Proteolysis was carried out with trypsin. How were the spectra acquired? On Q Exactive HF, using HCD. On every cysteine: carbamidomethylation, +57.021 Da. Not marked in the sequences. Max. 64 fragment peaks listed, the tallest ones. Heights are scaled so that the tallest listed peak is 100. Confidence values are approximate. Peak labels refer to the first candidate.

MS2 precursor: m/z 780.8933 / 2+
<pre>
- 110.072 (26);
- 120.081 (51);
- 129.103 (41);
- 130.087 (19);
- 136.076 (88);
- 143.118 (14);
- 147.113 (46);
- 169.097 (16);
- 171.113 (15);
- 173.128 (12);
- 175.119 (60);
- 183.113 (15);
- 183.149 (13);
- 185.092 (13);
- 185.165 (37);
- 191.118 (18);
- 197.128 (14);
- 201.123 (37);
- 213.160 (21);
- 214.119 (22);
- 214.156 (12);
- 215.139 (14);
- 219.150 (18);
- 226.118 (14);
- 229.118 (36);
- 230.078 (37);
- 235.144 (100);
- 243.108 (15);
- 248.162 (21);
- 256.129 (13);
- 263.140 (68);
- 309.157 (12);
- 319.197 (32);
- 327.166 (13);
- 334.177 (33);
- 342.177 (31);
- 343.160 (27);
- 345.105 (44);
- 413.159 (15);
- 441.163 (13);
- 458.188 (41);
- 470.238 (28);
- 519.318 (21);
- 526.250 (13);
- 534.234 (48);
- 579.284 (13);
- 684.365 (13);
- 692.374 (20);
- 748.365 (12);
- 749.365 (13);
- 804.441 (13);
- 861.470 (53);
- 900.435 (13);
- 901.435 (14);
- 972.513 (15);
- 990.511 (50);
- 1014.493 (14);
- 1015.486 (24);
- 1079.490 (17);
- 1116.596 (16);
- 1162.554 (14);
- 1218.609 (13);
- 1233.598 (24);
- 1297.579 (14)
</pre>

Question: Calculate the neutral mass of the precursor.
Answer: A neutral mass of 1559.772 Da follows from (m/z − 1.00728) × 2.

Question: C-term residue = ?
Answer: Lysine [K].

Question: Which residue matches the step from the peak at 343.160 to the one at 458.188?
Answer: The two peaks differ by 115.028; this matches aspartate (D), residue mass 115.027.

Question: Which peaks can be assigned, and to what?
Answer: y1-H2O at 129.10, y1-NH3 at 130.09, y1 at 147.11, a2 at 201.12, b2 at 229.12, y2 at 248.16, y3 at 319.20, b3 at 343.16, int(DND) at 345.11, b4-NH3 at 441.16, b4 at 458.19, y5 at 519.32, y8 at 804.44, y9 at 861.47, y10-H2O at 972.51, y10 at 990.51, y12 at 1218.61

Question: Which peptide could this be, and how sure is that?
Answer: IDNDLEGGLDTVATK (prob. 99%)

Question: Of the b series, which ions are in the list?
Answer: b2, b3 and b4.